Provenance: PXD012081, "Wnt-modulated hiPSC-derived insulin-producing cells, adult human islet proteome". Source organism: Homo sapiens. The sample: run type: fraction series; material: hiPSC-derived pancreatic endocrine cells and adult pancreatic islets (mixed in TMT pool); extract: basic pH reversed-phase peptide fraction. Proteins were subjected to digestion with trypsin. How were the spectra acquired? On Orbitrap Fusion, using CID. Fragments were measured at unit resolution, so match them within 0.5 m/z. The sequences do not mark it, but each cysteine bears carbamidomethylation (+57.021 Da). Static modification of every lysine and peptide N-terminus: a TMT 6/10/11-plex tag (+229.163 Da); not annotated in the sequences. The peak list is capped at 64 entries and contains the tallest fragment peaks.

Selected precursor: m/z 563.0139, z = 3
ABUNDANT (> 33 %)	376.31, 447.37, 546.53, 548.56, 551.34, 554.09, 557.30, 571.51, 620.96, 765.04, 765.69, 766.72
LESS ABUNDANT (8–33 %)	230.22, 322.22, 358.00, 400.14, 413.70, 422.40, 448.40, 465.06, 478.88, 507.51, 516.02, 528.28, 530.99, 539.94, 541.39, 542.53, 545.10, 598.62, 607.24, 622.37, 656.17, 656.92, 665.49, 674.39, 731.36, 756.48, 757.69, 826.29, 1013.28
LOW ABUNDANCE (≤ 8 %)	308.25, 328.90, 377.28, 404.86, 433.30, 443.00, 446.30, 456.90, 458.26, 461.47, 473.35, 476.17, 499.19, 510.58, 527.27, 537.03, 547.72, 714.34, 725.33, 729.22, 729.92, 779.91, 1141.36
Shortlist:
1. QREVTLGQVAK: 99%
Modified residues: only the fixed ones
Chemical formula: C68[13C]8H133N19[15N]2O21
Monoisotopic mass: 1686.0194 Da
Mass error: +0.3 ppm
Intensity explained: 43%
Bonds covered: 9 of 10
From protein: Epiplakin (EPPK1, P58107)
Precursor neutral mass: 1686.020 Da
Order not fixed by the main ion series: R2-E3
Ion assignments:
ion	m/z
b(3)^2+	322.22
y(1)	376.31
y(1) M+1	377.28
b(5)^2+	422.40
y(2)	447.37
y(2) M+1	448.40
y(7)^2+	473.35
b(6)^2+	478.88
b(7)^2+	507.51
y(3)	546.53
y(3) M+1	547.72
precursor-18^3+	557.30
b(8)^2+	571.51
b(9)^2+	620.96
y(10)^2+	665.49
y(4)	674.39
y(5)	731.36